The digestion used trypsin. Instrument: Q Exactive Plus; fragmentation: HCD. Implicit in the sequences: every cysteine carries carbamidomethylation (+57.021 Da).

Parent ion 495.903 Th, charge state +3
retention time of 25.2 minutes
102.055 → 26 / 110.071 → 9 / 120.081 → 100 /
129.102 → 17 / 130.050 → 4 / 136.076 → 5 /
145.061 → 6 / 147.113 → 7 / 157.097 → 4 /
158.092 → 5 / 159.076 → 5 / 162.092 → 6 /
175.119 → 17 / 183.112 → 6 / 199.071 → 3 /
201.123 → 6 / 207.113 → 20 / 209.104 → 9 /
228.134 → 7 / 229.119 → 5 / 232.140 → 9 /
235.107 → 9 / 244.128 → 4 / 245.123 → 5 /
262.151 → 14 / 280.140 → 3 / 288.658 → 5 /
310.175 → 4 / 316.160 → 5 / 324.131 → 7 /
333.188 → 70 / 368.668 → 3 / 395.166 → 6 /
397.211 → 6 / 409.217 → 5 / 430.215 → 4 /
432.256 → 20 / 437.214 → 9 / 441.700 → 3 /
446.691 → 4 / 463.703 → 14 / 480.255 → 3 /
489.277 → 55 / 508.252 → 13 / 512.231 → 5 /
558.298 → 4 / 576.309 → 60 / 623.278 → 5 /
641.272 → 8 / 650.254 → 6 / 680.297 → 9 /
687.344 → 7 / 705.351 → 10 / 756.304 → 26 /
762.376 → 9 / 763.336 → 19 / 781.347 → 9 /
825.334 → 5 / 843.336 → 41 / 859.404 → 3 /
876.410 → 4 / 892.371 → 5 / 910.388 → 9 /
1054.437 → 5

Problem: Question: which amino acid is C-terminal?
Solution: Arginine, i.e. R.

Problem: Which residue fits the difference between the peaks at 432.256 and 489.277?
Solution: Peak-to-peak difference 57.021; matches glycine (G), residue mass 57.021.

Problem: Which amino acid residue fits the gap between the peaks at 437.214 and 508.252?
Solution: Peak-to-peak difference 71.038; matches alanine (A), residue mass 71.037.

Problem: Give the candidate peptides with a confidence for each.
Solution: LDAHAN(deam)GTESGVASR - firm, 99%

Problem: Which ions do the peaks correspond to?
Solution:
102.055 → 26 [Imm-E] / 110.071 → 9 [Imm-H] / 120.081 → 100 [unassigned] /
129.102 → 17 [internal GV-CO] / 130.050 → 4 [unassigned] / 136.076 → 5 [unassigned] /
145.061 → 6 [internal SG] / 147.113 → 7 [unassigned] / 157.097 → 4 [internal GV] /
158.092 → 5 [y1-NH3] / 159.076 → 5 [internal GT] / 162.092 → 6 [unassigned] /
175.119 → 17 [y1] / 183.112 → 6 [unassigned] / 199.071 → 3 [unassigned] /
201.123 → 6 [a2] / 207.113 → 20 [unassigned] / 209.104 → 9 [internal AH] /
228.134 → 7 [internal GVA] / 229.119 → 5 [b2] / 232.140 → 9 [unassigned] /
235.107 → 9 [unassigned] / 244.128 → 4 [internal SGV] / 245.123 → 5 [y2-NH3] /
262.151 → 14 [y2] / 280.140 → 3 [internal AHA] / 288.658 → 5 [y6^2] /
310.175 → 4 [unassigned] / 316.160 → 5 [y3-NH3] / 324.131 → 7 [internal DAH] /
333.188 → 70 [y3] / 368.668 → 3 [unassigned] / 395.166 → 6 [internal DAHA] /
397.211 → 6 [unassigned] / 409.217 → 5 [a4] / 430.215 → 4 [unassigned] /
432.256 → 20 [y4] / 437.214 → 9 [b4] / 441.700 → 3 [unassigned] /
446.691 → 4 [b9-H2O^2] / 463.703 → 14 [unassigned] / 480.255 → 3 [a5] /
489.277 → 55 [y5] / 508.252 → 13 [b5] / 512.231 → 5 [unassigned] /
558.298 → 4 [y6-H2O] / 576.309 → 60 [y6] / 623.278 → 5 [b6] /
641.272 → 8 [unassigned] / 650.254 → 6 [unassigned] / 680.297 → 9 [b7] /
687.344 → 7 [y7-H2O] / 705.351 → 10 [y7] / 756.304 → 26 [unassigned] /
762.376 → 9 [unassigned] / 763.336 → 19 [b8-H2O] / 781.347 → 9 [b8] /
825.334 → 5 [unassigned] / 843.336 → 41 [unassigned] / 859.404 → 3 [unassigned] /
876.410 → 4 [unassigned] / 892.371 → 5 [b9-H2O] / 910.388 → 9 [b9] /
1054.437 → 5 [b11]

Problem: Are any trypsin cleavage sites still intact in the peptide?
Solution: No missed cleavages.

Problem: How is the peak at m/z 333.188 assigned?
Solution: Ion y3 is the peak at m/z 333.188: the last 3 residues (ASR), charge 1+.

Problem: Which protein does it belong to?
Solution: Phospholipase A1 (AXG93_223s1230, A0A176W5H7), residues 149 to 163.